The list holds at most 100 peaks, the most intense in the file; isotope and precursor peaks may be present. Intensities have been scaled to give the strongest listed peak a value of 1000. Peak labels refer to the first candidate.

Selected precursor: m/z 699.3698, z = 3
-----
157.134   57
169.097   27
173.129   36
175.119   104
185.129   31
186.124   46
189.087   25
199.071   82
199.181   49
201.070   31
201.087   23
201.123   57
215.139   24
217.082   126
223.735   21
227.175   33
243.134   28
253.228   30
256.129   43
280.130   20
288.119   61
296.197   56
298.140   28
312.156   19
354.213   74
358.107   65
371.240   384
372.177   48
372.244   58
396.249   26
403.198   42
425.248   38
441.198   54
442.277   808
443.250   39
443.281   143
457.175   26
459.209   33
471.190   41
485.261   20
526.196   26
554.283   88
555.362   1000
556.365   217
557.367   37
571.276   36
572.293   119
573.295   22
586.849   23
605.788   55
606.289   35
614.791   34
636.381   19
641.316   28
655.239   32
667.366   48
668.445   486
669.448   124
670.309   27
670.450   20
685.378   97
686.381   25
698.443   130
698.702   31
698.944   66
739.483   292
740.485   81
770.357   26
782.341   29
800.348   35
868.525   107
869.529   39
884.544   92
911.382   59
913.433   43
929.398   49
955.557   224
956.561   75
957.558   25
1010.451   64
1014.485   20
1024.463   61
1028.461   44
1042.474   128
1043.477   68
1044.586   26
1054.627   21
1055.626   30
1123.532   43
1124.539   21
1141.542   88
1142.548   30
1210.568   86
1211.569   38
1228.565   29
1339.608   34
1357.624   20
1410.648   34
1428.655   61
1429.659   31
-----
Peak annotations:
mz,ion
157.134,internal-AL-CO
169.097,internal-AP
173.129,a2
175.119,y1
185.129,internal-AL
186.124,y3 2+
189.087,internal-SE-CO
199.071,internal-SE-H2O
199.181,internal-LI-CO
201.087,internal-EA
201.123,b2
215.139,internal-IE-CO
217.082,internal-SE
227.175,internal-LI
243.134,internal-IE
288.119,internal-SEA
296.197,b3-H2O
354.213,y3-NH3
358.107,internal-C[Nethylmaleimide]E
371.240,y3
372.177,internal-IEE
372.244,y3 iso1
425.248,y4-NH3
442.277,y4
443.250,b4
443.281,y4 iso1
457.175,internal-C[Nethylmaleimide]EV
459.209,internal-SIEE
471.190,internal-ELC[Nethylmaleimide]
485.261,internal-IEEL
554.283,b5-H2O
555.362,y5
556.365,y5 iso1
557.367,y5 iso2
572.293,b5
573.295,b5 iso1
667.366,b6-H2O
668.445,y6
669.448,y6 iso1
670.450,y6 iso2
685.378,b6
686.381,b6 iso1
739.483,y7
740.485,y7 iso1
868.525,y8
869.529,y8 iso1
913.433,b7
955.557,y9
956.561,y9 iso1
957.558,y9 iso2
1014.485,a8
1024.463,b8-H2O
1042.474,b8
1043.477,b8 iso1
1054.627,y10
1123.532,b9-H2O
1124.539,b9-H2O iso1
1141.542,b9
1142.548,b9 iso1
1210.568,b10-H2O
1211.569,b10-H2O iso1
1339.608,b11-H2O
1357.624,b11
1410.648,b12-H2O
1428.655,b12
1429.659,b12 iso1
Proposed sequence: ISIEELC[Nethylmaleimide]EVSEALIAPVR - high
Modified residues: N-ethylmaleimide on C7
Chemical formula: C92H154N22O31S
Error: +0.2 ppm
Bond coverage: 14 of 17
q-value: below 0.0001
Organism: Drosophila melanogaster
Order not shown by the fragments: I1-S2, I3-E4, P16-V17

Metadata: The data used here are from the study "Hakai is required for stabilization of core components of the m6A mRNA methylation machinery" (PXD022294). The sample comes from Drosophila melanogaster. Conditions of this sample: strain: S2R+; material: cells; genotype: control knockdown (lacZ dsRNA). The digest was prepared with trypsin. The instrument was Q Exactive Plus, and the fragmentation method was HCD.